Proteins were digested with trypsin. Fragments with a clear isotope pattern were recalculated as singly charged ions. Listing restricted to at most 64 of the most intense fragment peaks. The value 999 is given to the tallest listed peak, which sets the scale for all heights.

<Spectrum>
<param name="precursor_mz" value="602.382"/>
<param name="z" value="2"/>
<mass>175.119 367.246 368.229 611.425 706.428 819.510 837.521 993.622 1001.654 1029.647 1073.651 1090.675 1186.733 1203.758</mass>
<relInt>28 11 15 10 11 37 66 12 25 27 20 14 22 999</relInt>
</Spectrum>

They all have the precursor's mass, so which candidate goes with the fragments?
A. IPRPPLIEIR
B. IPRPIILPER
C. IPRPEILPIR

Option C. Matched ions (b and y): 6 for A, 6 for B and 9 for C.

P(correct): 0.99
Fragment annotation:
y1+	175.12
y5+	611.43
y7+	837.52
y8+	993.62
y9+	1090.68
b3+	367.25
b6+	706.43
b7+	819.51
b9+	1029.65
y3-NH3+	368.23
y9-NH3+	1073.65
a9+	1001.65
parent+	1203.76